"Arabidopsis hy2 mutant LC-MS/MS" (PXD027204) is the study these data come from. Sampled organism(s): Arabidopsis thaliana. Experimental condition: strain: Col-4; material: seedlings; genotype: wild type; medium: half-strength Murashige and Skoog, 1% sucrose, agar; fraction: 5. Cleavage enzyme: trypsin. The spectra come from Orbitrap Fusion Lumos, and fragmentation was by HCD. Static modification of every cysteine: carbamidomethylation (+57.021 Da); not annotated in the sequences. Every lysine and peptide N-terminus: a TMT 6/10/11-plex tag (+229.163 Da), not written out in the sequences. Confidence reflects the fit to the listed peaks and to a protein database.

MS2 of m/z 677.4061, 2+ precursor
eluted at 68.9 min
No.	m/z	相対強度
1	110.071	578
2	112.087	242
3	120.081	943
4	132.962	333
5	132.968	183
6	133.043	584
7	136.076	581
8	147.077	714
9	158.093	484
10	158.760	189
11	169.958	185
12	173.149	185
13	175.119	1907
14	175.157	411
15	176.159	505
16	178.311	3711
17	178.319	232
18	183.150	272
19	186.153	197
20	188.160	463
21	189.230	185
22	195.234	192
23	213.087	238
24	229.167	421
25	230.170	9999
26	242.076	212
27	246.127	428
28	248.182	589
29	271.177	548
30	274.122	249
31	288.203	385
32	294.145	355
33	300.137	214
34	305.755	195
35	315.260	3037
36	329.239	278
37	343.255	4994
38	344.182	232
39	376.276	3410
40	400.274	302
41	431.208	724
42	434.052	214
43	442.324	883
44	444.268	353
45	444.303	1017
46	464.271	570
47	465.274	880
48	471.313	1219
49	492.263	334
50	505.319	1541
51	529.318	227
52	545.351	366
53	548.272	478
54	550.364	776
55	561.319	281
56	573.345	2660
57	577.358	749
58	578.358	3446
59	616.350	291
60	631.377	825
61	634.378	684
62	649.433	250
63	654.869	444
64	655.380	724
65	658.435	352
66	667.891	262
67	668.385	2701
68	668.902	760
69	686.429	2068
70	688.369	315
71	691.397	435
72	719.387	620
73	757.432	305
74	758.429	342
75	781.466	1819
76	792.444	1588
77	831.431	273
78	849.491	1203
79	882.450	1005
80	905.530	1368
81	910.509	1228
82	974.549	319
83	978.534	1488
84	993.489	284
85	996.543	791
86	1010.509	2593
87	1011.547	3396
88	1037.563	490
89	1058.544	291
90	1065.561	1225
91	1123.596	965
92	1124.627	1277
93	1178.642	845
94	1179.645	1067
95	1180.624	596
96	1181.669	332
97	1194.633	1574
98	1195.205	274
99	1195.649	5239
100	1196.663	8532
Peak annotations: 376.276 = y1 +K, 505.319 = y2 +E, 668.385 = y3 +Y, 781.466 = y4 +L, 910.509 = y5 +E, 343.255 = b1 +L, 444.303 = b2 +T, 573.345 = b3 +E, 686.429 = b4 +L, 849.491 = b5 +Y, 978.534 = b6 +E, 315.260 = a1, 545.351 = a3, 658.435 = a4, 344.182 = internal TEL, 136.076 = imm Y, 230.170 = tag ion
Suggested sequence: LTELYEK - very strong
PTMs: only the fixed ones | Formula: C57[13C]8H106N10[15N]2O18 | Monoisotopic mass: 1352.7957 Da | Precursor mass error: +1.4 ppm | Matched intensity: 36% | Bond coverage: 6 of 6 | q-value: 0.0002 | Measured neutral mass: 1352.798 Da | Residues whose order the peaks leave open: none